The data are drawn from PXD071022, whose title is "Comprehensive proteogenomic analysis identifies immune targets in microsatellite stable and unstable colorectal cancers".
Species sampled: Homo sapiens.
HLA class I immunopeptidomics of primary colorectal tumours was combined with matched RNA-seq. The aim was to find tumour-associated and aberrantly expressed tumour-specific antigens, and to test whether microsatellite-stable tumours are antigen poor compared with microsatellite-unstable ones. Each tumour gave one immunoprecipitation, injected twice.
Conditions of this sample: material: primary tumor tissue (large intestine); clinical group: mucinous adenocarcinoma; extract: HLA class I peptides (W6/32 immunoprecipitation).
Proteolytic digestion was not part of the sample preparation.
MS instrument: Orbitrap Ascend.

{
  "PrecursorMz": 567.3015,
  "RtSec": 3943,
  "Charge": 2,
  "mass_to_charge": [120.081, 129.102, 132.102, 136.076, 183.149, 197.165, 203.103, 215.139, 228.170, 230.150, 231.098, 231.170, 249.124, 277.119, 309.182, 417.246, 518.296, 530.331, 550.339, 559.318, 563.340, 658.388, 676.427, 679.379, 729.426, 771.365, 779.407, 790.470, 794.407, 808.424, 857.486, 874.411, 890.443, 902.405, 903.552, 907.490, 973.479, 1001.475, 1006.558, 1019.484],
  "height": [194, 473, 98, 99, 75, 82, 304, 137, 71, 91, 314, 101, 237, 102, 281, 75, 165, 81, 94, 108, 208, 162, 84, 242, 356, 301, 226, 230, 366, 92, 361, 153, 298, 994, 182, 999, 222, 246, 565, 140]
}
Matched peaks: 132.102 is y(1); 417.246 is y(3); 530.331 is y(4); 658.388 is y(5); 729.426 is y(6); 857.486 is y(7); 277.119 is b(2); 249.124 is a(2); 120.081 is Imm-F
Top candidate: FEQAQLERI, near certain, 99%
Mass error: +0.7 ppm
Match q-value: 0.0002
Protein's organism: Homo sapiens
Probably co-isolated: KVIDEIYRV (2+, m/z 567.83): 228.170 is b(2); 550.339 is y(4); 679.379 is y(5); 794.407 is y(6); 907.490 is y(7); 1006.558 is y(8)